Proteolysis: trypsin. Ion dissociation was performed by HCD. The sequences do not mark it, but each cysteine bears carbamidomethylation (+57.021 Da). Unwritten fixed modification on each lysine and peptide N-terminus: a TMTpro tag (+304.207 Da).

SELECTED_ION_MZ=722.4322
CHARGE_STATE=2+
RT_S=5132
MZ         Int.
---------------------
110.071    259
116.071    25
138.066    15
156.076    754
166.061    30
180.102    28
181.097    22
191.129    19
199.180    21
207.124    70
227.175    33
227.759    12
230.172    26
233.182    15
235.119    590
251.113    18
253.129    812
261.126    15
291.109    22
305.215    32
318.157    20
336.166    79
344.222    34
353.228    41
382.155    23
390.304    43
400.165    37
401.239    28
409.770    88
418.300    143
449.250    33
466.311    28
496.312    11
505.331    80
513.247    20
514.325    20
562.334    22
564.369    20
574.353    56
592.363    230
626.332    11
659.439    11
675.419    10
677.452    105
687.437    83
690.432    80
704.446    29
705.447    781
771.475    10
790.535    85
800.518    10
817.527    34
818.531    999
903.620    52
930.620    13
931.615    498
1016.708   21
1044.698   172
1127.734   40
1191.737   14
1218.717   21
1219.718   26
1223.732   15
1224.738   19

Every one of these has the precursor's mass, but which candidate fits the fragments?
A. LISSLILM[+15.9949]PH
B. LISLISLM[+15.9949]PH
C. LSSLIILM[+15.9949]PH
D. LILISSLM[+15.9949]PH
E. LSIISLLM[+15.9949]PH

Choose C, LSSLIILM[+15.9949]PH. The matched b and y ions number 11 for A, 8 for B, 13 for C, 8 for D and 11 for E.

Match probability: 0.99
What each peak is: immonium H at 110.071, y_1-H2O at 138.066, y_1 at 156.076, int LI-CO at 199.180, int LI at 227.175, y_2-H2O at 235.119, y_2 at 253.129, int LM[+15.9949] at 261.126, tag ion at 305.215, y_3-CH4SO at 336.166, y_3-H2O at 382.155, a_1 at 390.304, y_3 at 400.165, int SSLI at 401.239, b_1 at 418.300, y_4-CH4SO at 449.250, b_2 at 505.331, y_4 at 513.247, y_5-CH4SO at 562.334, a_3 at 564.369, b_3-H2O at 574.353, b_3 at 592.363, y_5 at 626.332, y_6-CH4SO at 675.419, a_4 at 677.452, b_4-H2O at 687.437, prec-CH4SO++ at 690.432, b_4 at 705.447, a_5 at 790.535, b_5-H2O at 800.518, b_5 at 818.531, a_6 at 903.620, b_6 at 931.615, a_7 at 1016.708, b_7 at 1044.698, b_8-CH4SO at 1127.734, b_8 at 1191.737